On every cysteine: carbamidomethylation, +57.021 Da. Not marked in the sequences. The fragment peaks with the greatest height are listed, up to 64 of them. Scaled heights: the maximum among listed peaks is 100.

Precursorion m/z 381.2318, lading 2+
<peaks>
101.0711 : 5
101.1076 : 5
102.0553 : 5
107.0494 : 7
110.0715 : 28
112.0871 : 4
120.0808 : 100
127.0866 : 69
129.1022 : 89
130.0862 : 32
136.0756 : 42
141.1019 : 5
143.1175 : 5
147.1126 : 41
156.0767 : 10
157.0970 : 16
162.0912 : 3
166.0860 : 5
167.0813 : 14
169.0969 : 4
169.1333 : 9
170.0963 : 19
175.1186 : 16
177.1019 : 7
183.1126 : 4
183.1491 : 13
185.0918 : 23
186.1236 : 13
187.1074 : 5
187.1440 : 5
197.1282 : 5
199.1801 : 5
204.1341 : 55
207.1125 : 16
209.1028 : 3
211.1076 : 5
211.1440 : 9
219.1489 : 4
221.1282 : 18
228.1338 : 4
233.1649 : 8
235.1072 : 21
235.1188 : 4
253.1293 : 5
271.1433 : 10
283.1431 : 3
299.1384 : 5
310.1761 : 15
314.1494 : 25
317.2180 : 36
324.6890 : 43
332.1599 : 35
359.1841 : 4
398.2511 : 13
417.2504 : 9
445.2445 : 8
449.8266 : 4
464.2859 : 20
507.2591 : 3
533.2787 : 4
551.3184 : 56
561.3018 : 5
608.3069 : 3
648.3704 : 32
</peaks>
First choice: LPSFLGK, probability 50%; IPSFLGK, probability 50%
Leucine and isoleucine cannot be told apart here.
Fragment annotation (first sequence): 101.11 [K immonium], 120.08 [F immonium], 129.10 [y1-H2O], 130.09 [y1-NH3], 147.11 [y1], 157.10 [internal PS-CO], 167.08 [internal PS-H2O], 183.15 [a2], 185.09 [internal PS], 186.12 [y2-H2O], 187.11 [y2-NH3], 204.13 [y2], 207.11 [internal SF-CO], 211.14 [b2], 235.11 [internal SF], 314.15 [internal PSF-H2O], 317.22 [y3], 324.69 [y6++], 332.16 [internal PSF], 417.25 [a4], 445.24 [b4], 464.29 [y4], 551.32 [y5], 648.37 [y6]

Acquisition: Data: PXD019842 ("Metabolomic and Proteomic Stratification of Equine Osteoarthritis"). Organism(s): Equus caballus. Experimental condition: material: synovial fluid; extract: ProteoMiner depleted. The enzyme used for digestion was trypsin. Instrument: Q Exactive.